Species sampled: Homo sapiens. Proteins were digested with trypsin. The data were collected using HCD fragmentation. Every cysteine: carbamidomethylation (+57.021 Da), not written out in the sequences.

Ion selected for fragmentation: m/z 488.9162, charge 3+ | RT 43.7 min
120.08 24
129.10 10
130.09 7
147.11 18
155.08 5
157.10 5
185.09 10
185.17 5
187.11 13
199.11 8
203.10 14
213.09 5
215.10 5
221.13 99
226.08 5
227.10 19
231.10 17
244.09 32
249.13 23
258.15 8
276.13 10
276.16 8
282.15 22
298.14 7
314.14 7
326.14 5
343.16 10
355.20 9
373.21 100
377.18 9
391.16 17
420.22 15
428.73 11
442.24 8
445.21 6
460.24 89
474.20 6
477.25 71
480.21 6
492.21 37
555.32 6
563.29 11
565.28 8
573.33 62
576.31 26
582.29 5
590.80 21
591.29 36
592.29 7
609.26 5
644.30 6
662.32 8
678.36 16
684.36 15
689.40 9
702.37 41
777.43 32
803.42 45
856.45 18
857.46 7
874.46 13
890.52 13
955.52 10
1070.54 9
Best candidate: TFQDVATEISPEK, 0.99
Molecular formula: C64H101N15O24
Precursor mass error: +8.4 ppm
Explained intensity: 70%
Cleavages seen: 10 of 12
Source protein: Dynein axonemal assembly factor 19 (DNAAF19, Q8IW40)
Observed mass: 1463.727 Da
Residues the ladder does not order: T1-F2, P11-E12
Fragment matches: 373.21 y(3) | 221.13 a(2) | 460.24 y(4) | 573.33 y(5) | 803.42 y(7) | 702.37 y(6) | 492.21 b(4) | 244.09 QD internal | 120.08 imm F | 249.13 b(2) | 227.10 PE internal | 147.11 y(1) | 856.45 y(8)-H2O | 231.10 TE internal | 391.16 FQD internal | 684.36 y(6)-H2O | 203.10 TE-CO internal | 187.11 y(3)^2+ | 874.46 y(8) | 428.73 y(8)-H2O^2+ | 955.52 y(9)-H2O | 343.16 QDV internal | 185.09 SP internal | 129.10 y(1)-H2O | 1070.54 y(10)-H2O | 377.18 b(3) | 355.20 y(3)-H2O | 258.15 y(2)-H2O | 199.11 PE-CO internal | 442.24 y(4)-H2O | 662.32 b(6) | 314.14 SPE internal | 130.09 y(1)-NH3 | 644.30 b(6)-H2O | 474.20 b(4)-H2O | 555.32 y(5)-H2O | 213.09 TE-H2O internal | 157.10 SP-CO internal | 215.10 DV internal